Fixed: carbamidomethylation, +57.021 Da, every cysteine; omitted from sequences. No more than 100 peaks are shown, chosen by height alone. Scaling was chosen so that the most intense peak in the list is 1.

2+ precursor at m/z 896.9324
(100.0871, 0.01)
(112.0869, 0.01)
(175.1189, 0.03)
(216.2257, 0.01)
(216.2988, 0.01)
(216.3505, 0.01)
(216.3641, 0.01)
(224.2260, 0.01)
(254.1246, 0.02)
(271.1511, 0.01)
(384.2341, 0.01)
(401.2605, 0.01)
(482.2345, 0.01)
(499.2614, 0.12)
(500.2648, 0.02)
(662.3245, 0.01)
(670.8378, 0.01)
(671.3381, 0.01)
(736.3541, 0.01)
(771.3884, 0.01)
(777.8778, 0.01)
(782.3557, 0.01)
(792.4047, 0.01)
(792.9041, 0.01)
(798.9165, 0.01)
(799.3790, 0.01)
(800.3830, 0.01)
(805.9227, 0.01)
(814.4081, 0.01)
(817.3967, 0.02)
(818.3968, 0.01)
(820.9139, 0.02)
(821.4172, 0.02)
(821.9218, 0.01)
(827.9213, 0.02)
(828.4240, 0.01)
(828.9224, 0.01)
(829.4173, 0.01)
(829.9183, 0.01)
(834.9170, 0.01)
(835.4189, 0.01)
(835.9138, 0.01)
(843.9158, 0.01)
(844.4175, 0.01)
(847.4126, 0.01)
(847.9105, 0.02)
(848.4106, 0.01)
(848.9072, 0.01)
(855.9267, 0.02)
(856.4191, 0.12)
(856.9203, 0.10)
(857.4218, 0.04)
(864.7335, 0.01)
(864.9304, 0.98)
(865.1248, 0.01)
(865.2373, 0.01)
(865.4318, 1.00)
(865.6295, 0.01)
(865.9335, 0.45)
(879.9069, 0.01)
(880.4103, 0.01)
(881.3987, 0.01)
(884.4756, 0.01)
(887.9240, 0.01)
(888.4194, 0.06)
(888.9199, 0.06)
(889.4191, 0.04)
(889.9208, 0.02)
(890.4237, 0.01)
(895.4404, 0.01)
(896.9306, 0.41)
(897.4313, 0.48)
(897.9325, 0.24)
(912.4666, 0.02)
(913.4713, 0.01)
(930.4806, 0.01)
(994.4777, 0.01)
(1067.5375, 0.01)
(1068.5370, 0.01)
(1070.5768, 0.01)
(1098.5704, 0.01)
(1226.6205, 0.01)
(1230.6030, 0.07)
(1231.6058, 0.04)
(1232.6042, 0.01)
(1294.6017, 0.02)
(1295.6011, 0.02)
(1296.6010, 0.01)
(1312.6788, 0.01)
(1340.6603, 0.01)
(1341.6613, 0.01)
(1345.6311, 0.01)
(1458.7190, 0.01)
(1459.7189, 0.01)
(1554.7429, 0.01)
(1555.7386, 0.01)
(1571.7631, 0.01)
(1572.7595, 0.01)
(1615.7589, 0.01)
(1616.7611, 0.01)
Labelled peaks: 175.1189: y1; 881.3987: y7; 994.4777: y8; 1294.6017: y10; 271.1511: b2; 384.2341: b3; 499.2614: b4; 662.3245: b5; 799.3790: b6; 912.4666: b7; 1098.5704: b9; 1226.6205: b10; 1340.6603: b11; 670.8378: b11++; 817.3967: y7-CH4SO; 930.4806: y8-CH4SO; 1067.5375: y9-CH4SO; 1230.6030: y10-CH4SO; 1345.6311: y11-CH4SO; 1458.7190: y12-CH4SO; 254.1246: b2-NH3; 482.2345: b4-NH3; 782.3557: b6-NH3; 1554.7429: b13-CH4SO; 771.3884: a6; 884.4756: a7; 1070.5768: a9; 1312.6788: a11; 864.9304: precursor-CH4SO++; 887.9240: precursor-H2O++; 888.4194: precursor-NH3++; 896.9306: precursor++; 112.0869: R-NH3 immonium; 500.2648: b4 isotope; 671.3381: b11++ isotope; 800.3830: b6 isotope; 818.3968: y7-CH4SO isotope; 865.4318: precursor-CH4SO++ isotope; 865.9335: precursor-CH4SO++ 2nd isotope; 888.9199: precursor-NH3++ isotope; 889.4191: precursor-NH3++ 2nd isotope; 889.9208: precursor-NH3++ 3rd isotope; 897.4313: precursor++ isotope; 897.9325: precursor++ 2nd isotope; 913.4713: b7 isotope; 1068.5370: y9-CH4SO isotope; 1231.6058: y10-CH4SO isotope; 1232.6042: y10-CH4SO 2nd isotope; 1295.6011: y10 isotope; 1296.6010: y10 2nd isotope; 1341.6613: b11 isotope; 1459.7189: y12-CH4SO isotope; 1555.7386: b13-CH4SO isotope
Rank 1: NRLDYHISVQNM[Oxidation]MR
Estimated probability: 50%
Lower-ranked matches: NRLDYHISVQNMM[Oxidation]R [45%]
Protein match: ATP synthase peripheral stalk subunit b, mitochondrial (ATP5PB, P24539)
Protein positions: 195-208

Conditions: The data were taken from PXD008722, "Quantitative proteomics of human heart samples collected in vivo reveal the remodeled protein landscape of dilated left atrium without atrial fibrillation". Organism of origin: Homo sapiens. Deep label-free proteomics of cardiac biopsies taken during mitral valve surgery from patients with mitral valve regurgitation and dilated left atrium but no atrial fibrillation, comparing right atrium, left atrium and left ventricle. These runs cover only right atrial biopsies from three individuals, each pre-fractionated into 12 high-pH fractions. The sample: material: right atrium biopsy; clinical group: mitral valve regurgitation; fraction: 5. Proteolysis: trypsin. The mass spectrometer used was Q Exactive, with HCD as the fragmentation method.